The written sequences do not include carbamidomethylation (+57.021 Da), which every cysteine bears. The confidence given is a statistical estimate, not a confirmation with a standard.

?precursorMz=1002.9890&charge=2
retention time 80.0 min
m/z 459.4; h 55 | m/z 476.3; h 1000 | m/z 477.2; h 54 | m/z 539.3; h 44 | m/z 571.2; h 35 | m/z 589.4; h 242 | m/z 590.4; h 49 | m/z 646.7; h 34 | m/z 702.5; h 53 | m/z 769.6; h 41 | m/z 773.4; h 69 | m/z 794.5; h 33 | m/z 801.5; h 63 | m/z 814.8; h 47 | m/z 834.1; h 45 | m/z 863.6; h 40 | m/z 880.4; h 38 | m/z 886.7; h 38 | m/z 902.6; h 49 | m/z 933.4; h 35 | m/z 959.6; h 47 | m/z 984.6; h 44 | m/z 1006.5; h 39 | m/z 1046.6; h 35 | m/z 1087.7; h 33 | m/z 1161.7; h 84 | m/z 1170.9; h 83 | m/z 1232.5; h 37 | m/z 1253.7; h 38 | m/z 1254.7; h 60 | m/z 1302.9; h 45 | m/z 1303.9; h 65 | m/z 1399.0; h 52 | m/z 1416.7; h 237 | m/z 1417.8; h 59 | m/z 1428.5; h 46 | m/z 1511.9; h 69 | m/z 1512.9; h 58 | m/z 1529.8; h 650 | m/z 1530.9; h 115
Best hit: N(deam)EVQQMLDSGEALIPGFR
Certainty: 0.45
Next best: NEVQQ(deam)MLDSGEALIPGFR (0.20); NEVQ(deam)QMLDSGEALIPGFR (0.15); something else (0.20)
Same sequence; the site is what is uncertain.
Observed mass: 2003.963 Da
Assigned peaks, assuming the first: 459.4 -> y4-NH3+, 476.3 -> y4+, 477.2 -> y4+ isotope, 589.4 -> y5+, 590.4 -> y5+ isotope, 702.5 -> y6+, 902.6 -> y8+, 1161.7 -> y11+, 1232.5 -> b11+, 1416.7 -> b13+, 1417.8 -> b13+ isotope, 1511.9 -> b14-H2O+, 1529.8 -> b14+, 1530.9 -> b14+ isotope

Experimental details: The sample was obtained from Cutibacterium granulosum DSM 20700. Digestion was done with trypsin. Fragmentation: CID; instrument: Orbitrap Fusion Lumos. Fragment tolerance: 0.5 m/z.